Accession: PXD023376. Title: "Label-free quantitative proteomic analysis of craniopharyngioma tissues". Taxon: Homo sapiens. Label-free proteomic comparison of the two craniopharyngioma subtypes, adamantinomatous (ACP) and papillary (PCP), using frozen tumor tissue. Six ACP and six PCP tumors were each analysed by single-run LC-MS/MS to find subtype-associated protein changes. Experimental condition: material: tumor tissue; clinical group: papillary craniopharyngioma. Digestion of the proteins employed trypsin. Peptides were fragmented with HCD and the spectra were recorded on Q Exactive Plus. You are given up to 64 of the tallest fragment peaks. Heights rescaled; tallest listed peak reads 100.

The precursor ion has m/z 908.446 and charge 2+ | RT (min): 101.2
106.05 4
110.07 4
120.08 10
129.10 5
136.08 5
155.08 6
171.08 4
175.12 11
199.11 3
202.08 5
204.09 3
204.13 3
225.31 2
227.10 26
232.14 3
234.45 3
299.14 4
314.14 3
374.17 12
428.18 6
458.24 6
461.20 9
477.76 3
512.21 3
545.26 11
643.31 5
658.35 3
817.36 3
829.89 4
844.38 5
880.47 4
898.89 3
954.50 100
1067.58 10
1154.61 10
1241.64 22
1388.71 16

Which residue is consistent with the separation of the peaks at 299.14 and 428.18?
The spacing comes out at 129.04. That corresponds to glutamate (E), residue mass 129.04.

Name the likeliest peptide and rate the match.
1. SNPEFSSIPAQISPEGR: 0.99

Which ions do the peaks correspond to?
imm F (120.08) | y1+ (175.12) | internal-PE-CO (199.11) | b2+ (202.08) | internal-PE (227.10) | y2+ (232.14) | b3+ (299.14) | internal-SPE (314.14) | internal-PEF (374.17) | b4+ (428.18) | y4+ (458.24) | internal-PEFS (461.20) | y9++ (477.76) | y5+ (545.26) | y6+ (658.35) | b8-H2O+ (844.38) | y9+ (954.50) | y10+ (1067.58) | y11+ (1154.61) | y12+ (1241.64) | y13+ (1388.71)

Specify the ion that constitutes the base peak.
mz=954.50; ion=y9+; description=the last 9 residues (PAQISPEGR), charge 1+

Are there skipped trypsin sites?
Missed cleavages: none.

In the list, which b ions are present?
b2, b3 and b4.